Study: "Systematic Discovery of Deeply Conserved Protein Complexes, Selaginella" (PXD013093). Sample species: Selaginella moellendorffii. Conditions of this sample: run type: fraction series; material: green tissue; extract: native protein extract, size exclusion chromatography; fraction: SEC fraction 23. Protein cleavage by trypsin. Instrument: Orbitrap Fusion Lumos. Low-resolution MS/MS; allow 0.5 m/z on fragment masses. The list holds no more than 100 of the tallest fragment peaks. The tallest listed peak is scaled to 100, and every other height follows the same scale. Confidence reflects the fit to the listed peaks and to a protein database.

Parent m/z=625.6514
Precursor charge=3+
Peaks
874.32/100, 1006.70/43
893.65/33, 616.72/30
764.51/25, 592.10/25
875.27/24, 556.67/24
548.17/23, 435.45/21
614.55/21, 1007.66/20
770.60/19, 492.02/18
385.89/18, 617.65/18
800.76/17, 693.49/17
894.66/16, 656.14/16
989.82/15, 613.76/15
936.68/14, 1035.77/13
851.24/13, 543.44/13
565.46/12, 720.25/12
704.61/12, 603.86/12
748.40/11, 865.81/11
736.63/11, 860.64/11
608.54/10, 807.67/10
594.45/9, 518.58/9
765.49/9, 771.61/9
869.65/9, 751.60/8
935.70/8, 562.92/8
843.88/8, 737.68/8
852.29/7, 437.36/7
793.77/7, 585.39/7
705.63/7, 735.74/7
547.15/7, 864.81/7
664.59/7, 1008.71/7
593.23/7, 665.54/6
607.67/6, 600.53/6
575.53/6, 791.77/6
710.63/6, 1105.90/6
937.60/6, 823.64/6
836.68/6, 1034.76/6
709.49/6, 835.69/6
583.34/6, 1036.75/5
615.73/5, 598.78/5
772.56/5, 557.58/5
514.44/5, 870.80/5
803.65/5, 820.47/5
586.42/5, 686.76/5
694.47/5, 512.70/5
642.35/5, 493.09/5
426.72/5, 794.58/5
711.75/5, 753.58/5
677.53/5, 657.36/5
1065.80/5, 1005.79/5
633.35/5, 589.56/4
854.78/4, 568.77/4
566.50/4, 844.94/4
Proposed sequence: KFEVEHVLEAQQFDR
Estimated probability: 99%
Could also be: none found
Mods: none
Molecular formula: C84H127N23O26
Error: +0.1 ppm
Share of listed intensity explained: 45%
Source protein: aspartate carbamoyltransferase (SELMODRAFT_129301, D8T0T6)
Location: 5-19
Assigned peaks: b6++ = 385.89, b7++ = 435.45, y3 = 437.36, b8++ = 492.02, b9++ = 556.67, y4 = 565.46, y4 isotope = 566.50, b10++ = 592.10, b11++ = 656.14, y5 = 693.49, y5 isotope = 694.47, b12++ = 720.25, b6-NH3 = 753.58, y6 = 764.51, y6 isotope = 765.49, b6 = 770.60, b6 isotope = 771.61, y13++ = 800.76, b14++ = 851.24, b7 = 869.65, b7 isotope = 870.80, y14++ = 874.32, y7 = 893.65, y7 isotope = 894.66, y8 = 1006.70, y8 isotope = 1007.66